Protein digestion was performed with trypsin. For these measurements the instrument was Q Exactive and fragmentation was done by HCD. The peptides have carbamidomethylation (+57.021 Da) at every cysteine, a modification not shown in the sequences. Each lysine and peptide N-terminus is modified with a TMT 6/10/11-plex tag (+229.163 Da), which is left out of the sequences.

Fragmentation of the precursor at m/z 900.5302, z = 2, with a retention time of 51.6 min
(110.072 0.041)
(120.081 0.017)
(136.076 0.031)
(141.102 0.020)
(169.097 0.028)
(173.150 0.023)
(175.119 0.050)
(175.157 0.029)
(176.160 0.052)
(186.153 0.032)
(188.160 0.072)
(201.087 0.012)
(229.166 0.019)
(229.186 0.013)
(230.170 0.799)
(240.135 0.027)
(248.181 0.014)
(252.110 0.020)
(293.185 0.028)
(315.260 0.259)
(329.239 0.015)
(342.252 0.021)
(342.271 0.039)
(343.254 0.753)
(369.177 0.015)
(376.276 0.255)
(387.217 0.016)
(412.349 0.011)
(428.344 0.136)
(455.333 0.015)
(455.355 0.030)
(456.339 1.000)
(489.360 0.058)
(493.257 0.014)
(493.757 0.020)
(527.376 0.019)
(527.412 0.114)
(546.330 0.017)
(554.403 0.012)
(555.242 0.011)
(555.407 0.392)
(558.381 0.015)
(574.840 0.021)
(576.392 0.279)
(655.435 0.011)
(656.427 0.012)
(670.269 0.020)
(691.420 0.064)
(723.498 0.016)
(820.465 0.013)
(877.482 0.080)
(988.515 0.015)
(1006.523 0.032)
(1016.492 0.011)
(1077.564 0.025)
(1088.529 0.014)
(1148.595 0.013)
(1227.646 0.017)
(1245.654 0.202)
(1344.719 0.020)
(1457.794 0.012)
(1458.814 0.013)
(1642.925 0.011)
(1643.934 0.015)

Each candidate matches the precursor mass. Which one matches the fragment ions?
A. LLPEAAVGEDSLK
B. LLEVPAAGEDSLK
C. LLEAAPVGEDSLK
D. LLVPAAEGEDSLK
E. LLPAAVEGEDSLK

Which one? D, LLVPAAEGEDSLK. Matched b and y ions stand at 10 for A, 10 for B, 11 for C, 16 for D and 11 for E.

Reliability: confident
What each peak is:
| m/z | ion |
|---|---|
| 141.102 | internal PA-CO |
| 169.097 | internal PA |
| 201.087 | internal AE |
| 230.170 | intact tag |
| 240.135 | internal PAA |
| 315.260 | a1 |
| 343.254 | b1 |
| 369.177 | internal PAAE |
| 376.276 | y1 |
| 428.344 | a2 |
| 456.339 | b2 |
| 489.360 | y2 |
| 527.412 | a3 |
| 555.242 | internal PAAEGE |
| 555.407 | b3 |
| 558.381 | y3-H2O |
| 576.392 | y3 |
| 691.420 | y4 |
| 723.498 | b5 |
| 820.465 | y5 |
| 877.482 | y6 |
| 988.515 | y7-H2O |
| 1006.523 | y7 |
| 1077.564 | y8 |
| 1148.595 | y9 |
| 1227.646 | y10-H2O |
| 1245.654 | y10 |
| 1344.719 | y11 |
| 1457.794 | y12 |